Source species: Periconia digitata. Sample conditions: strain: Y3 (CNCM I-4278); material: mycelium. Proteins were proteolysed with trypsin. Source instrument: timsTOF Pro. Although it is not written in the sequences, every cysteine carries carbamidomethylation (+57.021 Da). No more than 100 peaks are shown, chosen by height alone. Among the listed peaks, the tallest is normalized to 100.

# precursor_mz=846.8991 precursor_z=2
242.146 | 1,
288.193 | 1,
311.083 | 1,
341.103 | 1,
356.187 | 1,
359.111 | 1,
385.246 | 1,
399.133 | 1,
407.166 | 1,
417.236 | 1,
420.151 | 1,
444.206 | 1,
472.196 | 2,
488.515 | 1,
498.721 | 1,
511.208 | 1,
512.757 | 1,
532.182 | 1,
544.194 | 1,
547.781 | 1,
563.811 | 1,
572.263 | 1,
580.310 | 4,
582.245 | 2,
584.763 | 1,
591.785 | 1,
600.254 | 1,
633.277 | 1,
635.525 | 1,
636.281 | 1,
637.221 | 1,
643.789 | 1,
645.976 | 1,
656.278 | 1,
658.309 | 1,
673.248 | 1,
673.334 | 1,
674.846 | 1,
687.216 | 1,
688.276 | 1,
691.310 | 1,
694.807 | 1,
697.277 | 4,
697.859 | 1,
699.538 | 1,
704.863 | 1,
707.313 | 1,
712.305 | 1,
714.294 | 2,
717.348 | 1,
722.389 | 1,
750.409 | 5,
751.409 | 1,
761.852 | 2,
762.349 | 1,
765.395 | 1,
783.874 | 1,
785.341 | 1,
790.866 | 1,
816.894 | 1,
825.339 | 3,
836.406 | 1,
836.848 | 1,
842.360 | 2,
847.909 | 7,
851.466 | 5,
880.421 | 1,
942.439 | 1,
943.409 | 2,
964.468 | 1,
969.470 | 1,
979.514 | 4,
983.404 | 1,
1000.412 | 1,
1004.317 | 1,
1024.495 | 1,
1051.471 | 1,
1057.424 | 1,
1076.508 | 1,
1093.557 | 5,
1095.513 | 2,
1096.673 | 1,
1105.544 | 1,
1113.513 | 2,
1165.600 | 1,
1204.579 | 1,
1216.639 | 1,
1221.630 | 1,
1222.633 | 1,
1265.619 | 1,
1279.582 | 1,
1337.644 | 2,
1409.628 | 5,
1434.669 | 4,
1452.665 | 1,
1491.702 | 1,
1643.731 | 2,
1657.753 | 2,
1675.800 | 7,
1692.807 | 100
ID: LGADDGANQTGLYELR, probability 90%
PTMs: none
Formula: C71H113N21O27
Calculated monoisotopic mass: 1691.8115 Da
Mass error: -16.4 ppm
Backbone bonds with an ion: 10 of 15
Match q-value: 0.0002
Protein: Ubiquitin carboxyl-terminal hydrolase (PDIGIT_LOCUS12295, A0A9W4URR0)
Position in protein: 480-495
Measured neutral mass: 1691.784 Da
Order not fixed by the main ion series: L1-G2, G6-A7, E14-R16
Peak labels:
242.15	b3
417.24	y3
444.21	a5
472.20	b5
511.21	b6-H2O
572.26	a7
580.31	y4
582.25	b7-H2O
600.25	b7
697.28	b8-NH3
714.29	b8
750.41	y6
751.41	y6 M+1
761.85	y14++
762.35	y14++ M+1
825.34	b9-NH3
842.36	b9
851.47	y7
943.41	b10
979.51	y8
983.40	b11-NH3
1000.41	b11
1093.56	y9
1095.51	b12-H2O
1113.51	b12
1204.58	y11-NH3
1221.63	y11
1222.63	y11 M+1
1434.67	y13-NH3
1692.81	parent